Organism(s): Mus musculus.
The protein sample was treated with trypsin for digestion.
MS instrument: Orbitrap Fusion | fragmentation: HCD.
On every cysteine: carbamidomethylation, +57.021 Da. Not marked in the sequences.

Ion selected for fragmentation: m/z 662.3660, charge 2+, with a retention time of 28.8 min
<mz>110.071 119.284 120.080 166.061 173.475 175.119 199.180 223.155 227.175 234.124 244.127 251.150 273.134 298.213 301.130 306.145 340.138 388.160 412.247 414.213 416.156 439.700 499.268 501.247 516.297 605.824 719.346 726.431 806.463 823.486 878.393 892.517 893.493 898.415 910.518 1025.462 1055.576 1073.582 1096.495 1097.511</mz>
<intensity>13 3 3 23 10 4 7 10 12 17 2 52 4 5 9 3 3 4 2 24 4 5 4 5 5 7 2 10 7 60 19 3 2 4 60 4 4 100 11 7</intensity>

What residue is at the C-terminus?
Arginine, written R.

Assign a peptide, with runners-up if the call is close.
1. IHYSPPLPMLR 0.99

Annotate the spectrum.
110.07 Imm-H, 175.12 y1, 223.16 a2, 251.15 b2, 273.13 internal-HY-CO, 301.13 internal-HY, 388.16 internal-HYS, 412.25 y7 2+, 414.21 b3, 499.27 y4-NH3, 501.25 b4, 516.30 y4, 605.82 y10 2+, 726.43 y6, 806.46 y7-NH3, 823.49 y7, 892.52 y8-H2O, 893.49 y8-NH3, 910.52 y8, 1055.58 y9-H2O, 1073.58 y9

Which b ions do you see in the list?
b2, b3 and b4.

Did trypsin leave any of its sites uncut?
No site was missed.